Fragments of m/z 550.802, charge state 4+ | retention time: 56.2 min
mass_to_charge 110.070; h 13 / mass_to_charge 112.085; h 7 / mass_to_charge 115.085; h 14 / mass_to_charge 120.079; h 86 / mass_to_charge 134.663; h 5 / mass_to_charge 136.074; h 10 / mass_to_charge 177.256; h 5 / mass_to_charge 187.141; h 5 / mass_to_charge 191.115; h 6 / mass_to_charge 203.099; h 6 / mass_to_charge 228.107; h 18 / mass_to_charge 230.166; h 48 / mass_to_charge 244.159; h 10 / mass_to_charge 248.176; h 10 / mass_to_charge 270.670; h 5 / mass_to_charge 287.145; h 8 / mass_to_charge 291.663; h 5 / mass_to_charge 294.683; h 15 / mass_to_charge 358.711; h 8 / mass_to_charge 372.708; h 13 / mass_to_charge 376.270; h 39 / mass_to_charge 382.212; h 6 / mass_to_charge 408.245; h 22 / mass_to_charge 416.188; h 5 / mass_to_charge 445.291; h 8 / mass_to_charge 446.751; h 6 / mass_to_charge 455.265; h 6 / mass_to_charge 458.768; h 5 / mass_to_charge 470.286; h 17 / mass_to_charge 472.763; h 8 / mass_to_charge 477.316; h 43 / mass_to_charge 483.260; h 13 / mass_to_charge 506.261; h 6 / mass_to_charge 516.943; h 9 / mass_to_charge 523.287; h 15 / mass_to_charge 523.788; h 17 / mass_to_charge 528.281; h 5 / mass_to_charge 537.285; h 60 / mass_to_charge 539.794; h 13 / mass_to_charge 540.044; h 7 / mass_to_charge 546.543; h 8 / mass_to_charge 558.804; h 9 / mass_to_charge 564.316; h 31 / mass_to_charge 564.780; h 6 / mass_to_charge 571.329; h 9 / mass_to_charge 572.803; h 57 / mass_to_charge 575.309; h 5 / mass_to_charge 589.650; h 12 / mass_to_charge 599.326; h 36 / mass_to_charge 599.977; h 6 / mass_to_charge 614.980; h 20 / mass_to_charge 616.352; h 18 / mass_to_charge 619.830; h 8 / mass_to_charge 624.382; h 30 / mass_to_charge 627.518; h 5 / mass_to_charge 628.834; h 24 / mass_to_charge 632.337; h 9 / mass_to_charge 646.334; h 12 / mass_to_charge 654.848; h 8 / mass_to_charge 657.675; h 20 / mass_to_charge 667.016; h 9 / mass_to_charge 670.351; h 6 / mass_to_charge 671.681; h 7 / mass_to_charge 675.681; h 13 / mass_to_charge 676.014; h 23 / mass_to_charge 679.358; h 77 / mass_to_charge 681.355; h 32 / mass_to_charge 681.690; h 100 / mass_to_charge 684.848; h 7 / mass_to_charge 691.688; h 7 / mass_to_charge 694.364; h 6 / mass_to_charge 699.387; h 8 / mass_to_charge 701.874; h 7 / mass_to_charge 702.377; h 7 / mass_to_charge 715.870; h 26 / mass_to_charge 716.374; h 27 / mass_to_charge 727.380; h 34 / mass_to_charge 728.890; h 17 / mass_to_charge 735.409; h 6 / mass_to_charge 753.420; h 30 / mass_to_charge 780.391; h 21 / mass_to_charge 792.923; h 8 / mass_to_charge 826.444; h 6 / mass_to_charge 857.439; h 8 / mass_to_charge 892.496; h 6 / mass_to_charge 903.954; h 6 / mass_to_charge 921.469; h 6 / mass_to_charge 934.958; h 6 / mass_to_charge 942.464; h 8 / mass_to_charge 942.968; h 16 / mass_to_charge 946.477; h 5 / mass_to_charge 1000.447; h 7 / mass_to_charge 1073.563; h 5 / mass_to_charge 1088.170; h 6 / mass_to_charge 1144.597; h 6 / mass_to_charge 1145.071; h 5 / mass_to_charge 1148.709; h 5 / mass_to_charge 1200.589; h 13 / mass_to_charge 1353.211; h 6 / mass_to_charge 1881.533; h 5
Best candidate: (+229.16)-TREQVTEAFREFTK(+229.16) [very high, 99%]
Explained intensity: 57%
Bond coverage: 12 of 13
From protein: Kinase (Itpkb, B2RXC2)
Precursor neutral mass: 2199.179 Da
Residues whose order the peaks leave open: T1-R2
Peaks accounted for: imm. R-NH3 = 112.085, imm. F = 120.079, intact tag = 230.166, b2++ = 244.159, b4++ = 372.708, y1+ = 376.270, y5-NH3++ = 446.751, y5++ = 455.265, b2-NH3+ = 470.286, b6++ = 472.763, y2+ = 477.316, b10+++ = 483.260, b7-H2O++ = 528.281, b7++ = 537.285, precursor-NH3++++ = 546.543, y7++ = 564.316, b8++ = 572.803, b3-NH3+ = 599.326, b3+ = 616.352, y8-H2O++ = 619.830, y3+ = 624.382, y8++ = 628.834, b9++ = 646.334, y9-H2O++ = 670.351, y9++ = 679.358, b10-NH3++ = 715.870, b10-NH3++ iso1 = 716.374, b4-NH3+ = 727.380, y10++ = 728.890, y4-H2O+ = 735.409, y4+ = 753.420, b11-NH3++ = 780.391, y11++ = 792.923, b5-NH3+ = 826.444, y12++ = 857.439, y5-NH3+ = 892.496, b13-H2O++ = 903.954, b7+ = 1073.563, b8+ = 1144.597

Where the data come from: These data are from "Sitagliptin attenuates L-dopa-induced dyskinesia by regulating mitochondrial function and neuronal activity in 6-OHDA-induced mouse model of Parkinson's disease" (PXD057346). This one is from Mus musculus. Experimental condition: run type: fraction series; material: striatum; mixed conditions: vehicle + L-dopa and sitagliptin + L-dopa; fraction: fraction 07. Digestion protease: trypsin. The fragmentation method was HCD, and the measurements were made on Orbitrap Exploris 240.